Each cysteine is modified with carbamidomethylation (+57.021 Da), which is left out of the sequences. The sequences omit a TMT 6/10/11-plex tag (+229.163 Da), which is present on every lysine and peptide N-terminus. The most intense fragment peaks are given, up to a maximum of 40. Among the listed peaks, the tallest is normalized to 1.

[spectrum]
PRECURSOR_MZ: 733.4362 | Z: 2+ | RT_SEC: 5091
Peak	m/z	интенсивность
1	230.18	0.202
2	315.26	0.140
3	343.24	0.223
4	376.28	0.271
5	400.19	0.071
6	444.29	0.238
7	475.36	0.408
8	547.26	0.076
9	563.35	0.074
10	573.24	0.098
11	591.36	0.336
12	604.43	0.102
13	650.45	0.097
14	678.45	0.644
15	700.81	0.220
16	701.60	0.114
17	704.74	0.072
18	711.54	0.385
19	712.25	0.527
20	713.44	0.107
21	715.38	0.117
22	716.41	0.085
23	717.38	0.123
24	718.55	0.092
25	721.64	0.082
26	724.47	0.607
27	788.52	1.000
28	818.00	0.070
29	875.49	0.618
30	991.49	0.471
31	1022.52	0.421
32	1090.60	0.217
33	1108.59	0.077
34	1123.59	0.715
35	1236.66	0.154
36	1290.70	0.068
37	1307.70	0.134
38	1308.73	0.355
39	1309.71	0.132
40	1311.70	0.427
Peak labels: y1 +K 376.28, y2 +V 475.36, y3 +E 604.43, y5 +PS 788.52, y6 +S 875.49, y7 +F 1022.52, y8 +T 1123.59, b1 +L 343.24, b2 +T 444.29, b3 +F 591.36, b4 +S 678.45, b7 +PSE 991.49, b8 +V 1090.60, b3-H2O 573.24, a1 315.26, a3 563.35, a4 650.45, precursor-H2O++ 724.47
Sequence: LTFSPSEVK
Est. probability: 99%
Mods: only the fixed ones
Calculated monoisotopic mass: 1464.8594 Da
Intensity explained: 64%
Cleavages seen: 7 of 8
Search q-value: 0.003
Source protein: Delta-1-pyrroline-5-carboxylate synthase (ALDH18A1, P54886)
Residues: 654-662
Precursor neutral mass: 1464.858 Da
Peptide ends: one end was not made by the enzyme
Residues the ladder does not order: P5-S6

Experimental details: The sample was taken from Homo sapiens. Sample details: fraction: 17. Proteolytic enzyme: trypsin. Acquisition details: instrument Orbitrap Fusion Lumos, fragmentation CID. Fragment masses are of low resolution, good to about 0.5 m/z.